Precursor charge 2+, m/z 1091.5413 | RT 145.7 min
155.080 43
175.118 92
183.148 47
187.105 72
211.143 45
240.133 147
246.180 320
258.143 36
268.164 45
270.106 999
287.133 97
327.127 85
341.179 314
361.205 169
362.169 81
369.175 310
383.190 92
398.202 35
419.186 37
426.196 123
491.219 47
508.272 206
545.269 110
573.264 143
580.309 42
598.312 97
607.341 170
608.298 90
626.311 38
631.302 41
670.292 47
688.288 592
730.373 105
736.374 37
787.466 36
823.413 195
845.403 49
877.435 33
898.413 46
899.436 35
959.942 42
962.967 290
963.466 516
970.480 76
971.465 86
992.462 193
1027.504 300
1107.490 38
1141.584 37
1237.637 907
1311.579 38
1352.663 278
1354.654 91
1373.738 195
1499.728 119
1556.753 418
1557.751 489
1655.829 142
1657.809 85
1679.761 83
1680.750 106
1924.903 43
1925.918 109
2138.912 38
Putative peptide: GSLPGDVGFDPLGFSEVFDVK - 99%
PTMs: none | Calculated mass: 2181.0630 Da | Precursor error: +2.3 ppm | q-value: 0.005 | Observed mass: 2181.068 Da | Order not shown by the fragments: G1-L3, P4-D6, P11-L12, V20-K21
Peak identities: internal PG = 155.080, internal LP-CO = 183.148, internal LP = 211.143, b3-H2O = 240.133, y2 = 246.180, b3 = 258.143, internal LPG = 268.164, internal PGD = 270.106, y3 = 361.205, internal VFD = 362.169, internal PGDV = 369.175, internal LPGD = 383.190, internal DVGF = 419.186, internal PGDVG = 426.196, y4 = 508.272, internal PGDVGF = 573.264, a7 = 598.312, y5 = 607.341, b7-H2O = 608.298, b7 = 626.311, internal PLGFSE = 631.302, y6 = 736.374, y7 = 823.413, y18++ = 962.967, y18++ iso1 = 963.466, y8 = 970.480, y9 = 1027.504, y11 = 1237.637, y12 = 1352.663, y13 = 1499.728, y14 = 1556.753, y14 iso1 = 1557.751, y15 = 1655.829, y18 = 1924.903

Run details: Proteins were subjected to digestion with trypsin. Acquisition was done on Q Exactive.